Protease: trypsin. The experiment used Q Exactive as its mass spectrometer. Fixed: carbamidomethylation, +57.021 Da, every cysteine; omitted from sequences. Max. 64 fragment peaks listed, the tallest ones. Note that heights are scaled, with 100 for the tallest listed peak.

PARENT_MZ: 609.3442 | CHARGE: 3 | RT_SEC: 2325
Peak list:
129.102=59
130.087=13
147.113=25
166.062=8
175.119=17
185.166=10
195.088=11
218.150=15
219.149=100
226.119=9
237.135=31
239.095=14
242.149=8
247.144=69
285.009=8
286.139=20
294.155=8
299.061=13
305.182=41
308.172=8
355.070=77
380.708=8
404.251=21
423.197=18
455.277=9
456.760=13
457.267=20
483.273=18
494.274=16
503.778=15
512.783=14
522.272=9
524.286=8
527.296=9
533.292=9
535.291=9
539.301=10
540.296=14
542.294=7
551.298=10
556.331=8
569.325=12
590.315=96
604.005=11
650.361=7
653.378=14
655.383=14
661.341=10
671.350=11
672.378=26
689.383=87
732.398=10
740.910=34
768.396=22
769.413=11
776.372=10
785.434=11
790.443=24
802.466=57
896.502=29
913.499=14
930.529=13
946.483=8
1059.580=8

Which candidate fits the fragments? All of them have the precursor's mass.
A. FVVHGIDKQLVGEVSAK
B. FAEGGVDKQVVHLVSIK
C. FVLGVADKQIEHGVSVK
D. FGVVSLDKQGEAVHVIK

Answer: A
A count of matched b and y ions gives 19 for A, 1 for B, 3 for C and 1 for D.

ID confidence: firm
Peak annotations:
219.149 a(2)
590.315 y(6)
689.383 y(7)
247.144 b(2)
129.102 y(1)-H2O
802.466 y(8)
305.182 y(3)
740.910 y(14)++
237.135 internal VH
896.502 b(8)
672.378 y(13)++
147.113 y(1)
790.443 y(15)++
404.251 y(4)
286.139 internal GID
423.197 internal HGID
483.273 b(4)
494.274 y(14)+++
218.150 y(2)
503.778 b(9)-H2O++
540.296 b(5)
913.499 y(9)-NH3
653.378 b(6)
512.783 b(9)++
130.087 y(1)-NH3
456.760 y(9)-H2O++
930.529 y(9)
569.325 b(10)++
195.088 internal HG
785.434 y(8)-NH3
732.398 y(14)-NH3++
527.296 y(15)+++
533.292 y(5)
455.277 a(4)
294.155 internal VHG
308.172 internal HGI
242.149 internal QL